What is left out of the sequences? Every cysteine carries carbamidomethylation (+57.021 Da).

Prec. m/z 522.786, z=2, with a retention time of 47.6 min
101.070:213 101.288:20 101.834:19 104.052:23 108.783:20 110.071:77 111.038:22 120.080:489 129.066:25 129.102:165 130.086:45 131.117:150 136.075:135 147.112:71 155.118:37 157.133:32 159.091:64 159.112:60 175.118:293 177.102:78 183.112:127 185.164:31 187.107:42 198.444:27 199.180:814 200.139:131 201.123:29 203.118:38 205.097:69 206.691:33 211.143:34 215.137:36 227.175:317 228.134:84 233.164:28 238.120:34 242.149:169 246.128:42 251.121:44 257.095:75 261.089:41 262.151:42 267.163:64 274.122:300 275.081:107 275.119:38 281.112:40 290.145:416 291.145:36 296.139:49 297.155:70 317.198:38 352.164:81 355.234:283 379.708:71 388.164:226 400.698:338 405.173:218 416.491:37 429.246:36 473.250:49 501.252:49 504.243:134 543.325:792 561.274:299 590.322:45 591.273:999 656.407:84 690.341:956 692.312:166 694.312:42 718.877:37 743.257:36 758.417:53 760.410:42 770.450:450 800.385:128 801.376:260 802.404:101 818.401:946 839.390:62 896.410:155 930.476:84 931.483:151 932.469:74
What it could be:
1) LLQVSVDDR | 0.99
Modified residues: none; Formula: C44H77N13O16; Calculated mass: 1043.5611 Da; Intensity explained: 54%; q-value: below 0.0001; From protein: Utrophin (UTRN, P46939); Position in protein: 2783-2791; Protein's organism: Homo sapiens; Observed mass: 1043.557 Da
Matched peaks:
- 175.12: y(1)
- 290.15: y(2)
- 405.17: y(3)
- 504.24: y(4)
- 591.27: y(5)
- 296.14: y(5)++
- 690.34: y(6)
- 818.40: y(7)
- 931.48: y(8)
- 227.18: b(2)
- 355.23: b(3)
- 800.39: y(7)-H2O
- 801.38: y(7)-NH3
- 400.70: y(7)-H2O++
- 199.18: a(2)
- 159.11: internal-VS-CO
- 187.11: internal-VS
- 200.14: internal-QV-CO
- 228.13: internal-QV
- 242.15: internal-LQ
- 101.07: Imm-Q
Likely interfering peptide: LCNIPLASR, charge 2, m/z 522.29; its peaks: y(2) 262.15, b(2) 274.12, b(3) 388.16, b(4) 501.25, y(5) 543.33, y(6) 656.41, y(7) 770.45, y(8) 930.48

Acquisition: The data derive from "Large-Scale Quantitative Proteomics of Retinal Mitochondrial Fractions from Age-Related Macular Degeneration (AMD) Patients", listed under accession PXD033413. Sample from Homo sapiens. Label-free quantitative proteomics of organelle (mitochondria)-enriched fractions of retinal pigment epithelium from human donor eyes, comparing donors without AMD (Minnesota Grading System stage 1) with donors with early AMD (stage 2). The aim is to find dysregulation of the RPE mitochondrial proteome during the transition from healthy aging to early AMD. Experimental condition: material: retinal pigment epithelium, organelle-enriched fraction; clinical group: no AMD (Minnesota Grading System stage 1). The digest was prepared with trypsin. Spectrometer: Orbitrap Fusion Lumos.